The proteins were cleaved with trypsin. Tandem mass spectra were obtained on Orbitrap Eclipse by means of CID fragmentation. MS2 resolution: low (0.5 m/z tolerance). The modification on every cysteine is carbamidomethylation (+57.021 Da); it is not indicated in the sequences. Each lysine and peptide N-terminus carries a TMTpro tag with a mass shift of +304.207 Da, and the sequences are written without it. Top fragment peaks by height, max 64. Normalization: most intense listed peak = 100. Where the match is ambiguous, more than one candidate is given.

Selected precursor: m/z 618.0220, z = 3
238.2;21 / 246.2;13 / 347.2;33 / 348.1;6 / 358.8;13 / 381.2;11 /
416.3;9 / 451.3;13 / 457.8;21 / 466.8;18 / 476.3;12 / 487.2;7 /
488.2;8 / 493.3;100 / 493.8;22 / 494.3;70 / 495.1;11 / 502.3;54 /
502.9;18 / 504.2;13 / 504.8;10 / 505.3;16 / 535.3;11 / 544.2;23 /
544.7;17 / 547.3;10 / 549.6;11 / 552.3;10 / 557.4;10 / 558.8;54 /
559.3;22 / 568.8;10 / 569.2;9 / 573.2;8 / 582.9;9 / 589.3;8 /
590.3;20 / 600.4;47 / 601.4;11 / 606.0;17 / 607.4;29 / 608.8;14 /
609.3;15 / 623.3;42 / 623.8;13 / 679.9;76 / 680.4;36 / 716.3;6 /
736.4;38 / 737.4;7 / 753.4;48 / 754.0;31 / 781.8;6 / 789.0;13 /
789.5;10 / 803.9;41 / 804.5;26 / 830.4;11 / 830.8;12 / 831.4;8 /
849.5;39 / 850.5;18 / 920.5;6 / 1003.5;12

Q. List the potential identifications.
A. QALVDTALELFTAR
Posterior probability: 0.99

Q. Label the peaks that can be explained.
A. 246.2 -> y2; 347.2 -> y3; 416.3 -> y7-H2O++ or b5++; 476.3 -> y4-H2O or a2; 487.2 -> b2-NH3; 493.3 -> b7-H2O++; 494.3 -> y4; 495.1 -> y4 M+1; 502.3 -> b7++; 558.8 -> b8++; 568.8 -> y10++; 590.3 -> y5-NH3; 600.4 -> b3-NH3; 601.4 -> b3-NH3 M+1; 607.4 -> y5; 623.3 -> b9++; 679.9 -> b10++; 716.3 -> b4; 736.4 -> y6; 737.4 -> y6 M+1; 753.4 -> b11++; 803.9 -> b12++; 849.5 -> y7; 850.5 -> y7 M+1; 920.5 -> y8; 1003.5 -> b7

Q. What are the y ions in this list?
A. y2, y3, y4, y5, y6, y7, y8 and y10.

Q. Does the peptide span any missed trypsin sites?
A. None were missed.